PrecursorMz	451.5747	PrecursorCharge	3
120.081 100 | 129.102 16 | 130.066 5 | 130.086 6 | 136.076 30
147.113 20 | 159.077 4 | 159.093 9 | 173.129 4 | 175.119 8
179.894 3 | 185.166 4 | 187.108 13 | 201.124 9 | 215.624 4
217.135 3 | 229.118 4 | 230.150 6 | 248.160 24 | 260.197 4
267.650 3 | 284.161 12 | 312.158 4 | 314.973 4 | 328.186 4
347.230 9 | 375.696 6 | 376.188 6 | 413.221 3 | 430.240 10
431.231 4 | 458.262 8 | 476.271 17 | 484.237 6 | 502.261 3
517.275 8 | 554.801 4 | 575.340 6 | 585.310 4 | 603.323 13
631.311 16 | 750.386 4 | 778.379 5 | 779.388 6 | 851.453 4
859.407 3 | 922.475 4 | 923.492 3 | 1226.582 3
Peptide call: FPK(+58.01)AEFVEVTK
Conf.: 0.75
Assignments: immonium F = 120.081 | y1-H2O = 129.102 | y1-NH3 = 130.086 | y1 = 147.113 | int(VT-CO) = 173.129 | int(VT) = 201.124 | a2 = 217.135 | int(VE) = 229.118 | y2-H2O = 230.150 | y2 = 248.160 | int(PK(+58.01)) = 284.161 | int(VEV) = 328.186 | y3 = 347.230 | int(EFV) = 376.188 | b3-H2O = 413.221 | b3 = 431.231 | y4-H2O = 458.262 | y4 = 476.271 | int(PK(+58.01)AE) = 484.237 | b4 = 502.261 | y9^2 = 554.801 | y5 = 575.340 | y10^2 = 603.323 | b5 = 631.311 | a6 = 750.386 | b6 = 778.379 | y7 = 851.453 | y8 = 922.475

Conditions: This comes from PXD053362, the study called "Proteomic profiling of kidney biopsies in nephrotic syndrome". Sample origin: Homo sapiens. Sample conditions: material: laser-microdissected kidney biopsy tissue (FFPE); clinical group: idiopathic nephrotic syndrome. Proteolysis was carried out with trypsin. The measurements used Orbitrap Exploris 480 as the mass spectrometer and HCD for fragmentation.